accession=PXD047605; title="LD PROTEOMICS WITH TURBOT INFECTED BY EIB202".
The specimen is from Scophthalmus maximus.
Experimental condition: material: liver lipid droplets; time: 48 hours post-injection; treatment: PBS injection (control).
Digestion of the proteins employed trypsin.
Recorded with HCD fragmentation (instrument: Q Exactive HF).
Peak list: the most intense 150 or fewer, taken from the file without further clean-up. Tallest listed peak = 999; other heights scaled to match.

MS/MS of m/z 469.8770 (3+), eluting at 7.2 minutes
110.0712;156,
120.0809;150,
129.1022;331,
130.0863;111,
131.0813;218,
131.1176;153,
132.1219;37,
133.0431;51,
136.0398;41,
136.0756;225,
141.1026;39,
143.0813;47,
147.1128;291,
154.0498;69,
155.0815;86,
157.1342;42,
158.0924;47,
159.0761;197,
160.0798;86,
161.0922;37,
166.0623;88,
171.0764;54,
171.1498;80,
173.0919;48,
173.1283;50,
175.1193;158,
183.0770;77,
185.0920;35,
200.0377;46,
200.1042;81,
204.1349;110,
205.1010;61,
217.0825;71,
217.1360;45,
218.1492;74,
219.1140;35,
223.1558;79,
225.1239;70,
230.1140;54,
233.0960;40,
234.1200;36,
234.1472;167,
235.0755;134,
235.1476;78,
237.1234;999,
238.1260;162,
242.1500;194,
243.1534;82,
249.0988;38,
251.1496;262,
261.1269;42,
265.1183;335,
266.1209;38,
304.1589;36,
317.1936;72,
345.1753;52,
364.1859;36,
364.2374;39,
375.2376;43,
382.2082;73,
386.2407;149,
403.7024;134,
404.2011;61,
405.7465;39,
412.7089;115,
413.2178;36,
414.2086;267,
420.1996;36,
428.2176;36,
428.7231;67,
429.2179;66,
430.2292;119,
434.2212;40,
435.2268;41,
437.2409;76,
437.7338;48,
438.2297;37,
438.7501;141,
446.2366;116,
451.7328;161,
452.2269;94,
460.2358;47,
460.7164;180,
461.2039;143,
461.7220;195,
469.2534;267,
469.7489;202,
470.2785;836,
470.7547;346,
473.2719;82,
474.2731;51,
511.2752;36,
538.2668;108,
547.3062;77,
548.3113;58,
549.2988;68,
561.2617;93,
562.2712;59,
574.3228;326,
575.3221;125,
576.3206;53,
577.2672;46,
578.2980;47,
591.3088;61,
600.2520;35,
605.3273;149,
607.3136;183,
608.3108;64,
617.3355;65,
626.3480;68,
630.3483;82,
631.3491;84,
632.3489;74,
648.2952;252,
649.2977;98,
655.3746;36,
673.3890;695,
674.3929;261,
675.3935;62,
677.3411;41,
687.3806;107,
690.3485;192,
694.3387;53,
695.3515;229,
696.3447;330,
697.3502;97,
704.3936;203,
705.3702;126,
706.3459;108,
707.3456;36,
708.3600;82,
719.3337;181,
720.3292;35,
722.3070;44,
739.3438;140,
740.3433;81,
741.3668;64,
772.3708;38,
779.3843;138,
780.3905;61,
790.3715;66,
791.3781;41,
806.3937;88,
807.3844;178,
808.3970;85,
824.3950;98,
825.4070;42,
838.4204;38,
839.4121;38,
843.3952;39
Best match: AQSEMAAASDEAAR (confidence 90%)
PTMs: none
Chemical formula: C54H90N18O24S
Theoretical neutral mass: 1406.6096 Da
Bond coverage: 8 of 13
Neutral mass: 1406.609 Da
Order not fixed by the main ion series: A1-Q2, S3-A6
Ions assigned:
158.0924  y1-NH3
175.1193  y1
183.0770  b2-NH3
200.1042  b2
317.1936  y3
446.2366  y4
561.2617  y5
600.2520  b6-H2O
648.2952  y6
649.2977  y6 13C
719.3337  y7
790.3715  y8
791.3781  y8 13C
843.3952  y9-H2O